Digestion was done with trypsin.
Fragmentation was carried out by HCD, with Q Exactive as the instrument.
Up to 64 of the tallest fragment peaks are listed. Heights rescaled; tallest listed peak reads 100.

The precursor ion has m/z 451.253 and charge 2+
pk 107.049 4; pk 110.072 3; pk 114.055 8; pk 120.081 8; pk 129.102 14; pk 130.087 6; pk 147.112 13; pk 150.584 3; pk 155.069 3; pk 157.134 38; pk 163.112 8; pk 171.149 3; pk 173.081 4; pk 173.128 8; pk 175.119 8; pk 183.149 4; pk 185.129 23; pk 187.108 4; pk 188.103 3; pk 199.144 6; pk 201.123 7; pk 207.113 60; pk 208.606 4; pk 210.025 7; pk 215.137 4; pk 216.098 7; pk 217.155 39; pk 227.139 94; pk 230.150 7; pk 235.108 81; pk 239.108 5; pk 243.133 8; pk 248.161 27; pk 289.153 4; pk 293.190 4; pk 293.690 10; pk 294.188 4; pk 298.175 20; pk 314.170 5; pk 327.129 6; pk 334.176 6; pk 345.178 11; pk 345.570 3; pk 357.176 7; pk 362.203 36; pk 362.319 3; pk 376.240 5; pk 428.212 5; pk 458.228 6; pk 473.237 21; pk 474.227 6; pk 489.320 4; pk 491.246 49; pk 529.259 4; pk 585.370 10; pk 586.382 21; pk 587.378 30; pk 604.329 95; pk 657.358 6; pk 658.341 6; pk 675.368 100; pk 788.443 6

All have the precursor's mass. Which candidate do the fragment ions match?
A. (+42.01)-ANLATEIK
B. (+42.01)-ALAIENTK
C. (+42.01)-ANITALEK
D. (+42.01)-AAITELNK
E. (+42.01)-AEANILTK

B, i.e. (+42.01)-ALAIENTK.

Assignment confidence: 99%
Labelled peaks: [(114.055, "b1"), (129.102, "y1-H2O"), (130.087, "y1-NH3"), (147.112, "y1"), (157.134, "int LA-CO"), (185.129, "int LA"), (188.103, "int NT-CO"), (199.144, "a2"), (215.137, "int IE-CO"), (216.098, "int NT"), (227.139, "b2"), (230.150, "y2-H2O"), (243.133, "int IE"), (248.161, "y2"), (298.175, "b3"), (314.170, "int AIE"), (345.178, "y3-NH3"), (357.176, "int IEN"), (362.203, "y3"), (428.212, "int AIEN"), (458.228, "int IENT"), (473.237, "y4-H2O"), (491.246, "y4"), (604.329, "y5"), (657.358, "y6-H2O"), (658.341, "y6-NH3"), (675.368, "y6")]